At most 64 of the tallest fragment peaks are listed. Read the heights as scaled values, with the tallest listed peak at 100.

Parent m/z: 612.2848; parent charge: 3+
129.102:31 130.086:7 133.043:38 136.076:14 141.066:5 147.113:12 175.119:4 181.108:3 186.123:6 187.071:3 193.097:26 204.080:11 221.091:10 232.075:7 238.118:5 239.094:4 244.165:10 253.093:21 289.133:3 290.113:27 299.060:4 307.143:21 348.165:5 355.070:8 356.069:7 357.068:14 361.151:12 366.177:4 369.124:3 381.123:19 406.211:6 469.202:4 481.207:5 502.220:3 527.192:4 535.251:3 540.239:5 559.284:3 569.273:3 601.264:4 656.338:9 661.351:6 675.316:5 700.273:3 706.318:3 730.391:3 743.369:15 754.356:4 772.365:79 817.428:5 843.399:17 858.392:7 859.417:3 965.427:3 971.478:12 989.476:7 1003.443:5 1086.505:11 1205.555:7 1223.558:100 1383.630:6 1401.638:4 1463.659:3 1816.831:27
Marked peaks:
  129.102 y1-H2O
  130.086 y1-NH3
  133.043 immonium C(cam)
  147.113 y1
  187.071 b2
  289.133 y2-H2O
  290.113 y2-NH3
  307.143 y2
  406.211 y3
  469.202 b5-H2O
  540.239 b6-H2O
  559.284 y11^2+
  569.273 y17^3+
  656.338 y6-NH3
  700.273 b7-H2O
  706.318 b15-H2O^2+
  730.391 y7
  817.428 y8
  989.476 y10
  1463.659 y14
Proposed sequence: EGGKDAC(+57.02)KGDSGGPLVC(+57.02)K
Posterior probability: 99%
Modified residues: carbamidomethylation on C7 and carbamidomethylation on C17 | Formula: C73H123N23O28S2 | Calculated mass: 1833.8349 Da | Bond coverage: 10 of 17 | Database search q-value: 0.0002

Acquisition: The biological source of the sample is Homo sapiens. Conditions of this sample: material: cerebrospinal fluid. Protease used: trypsin. Which instrument? Q Exactive. Fragment m/z values are singly charged equivalents where a charge could be assigned, and as recorded otherwise.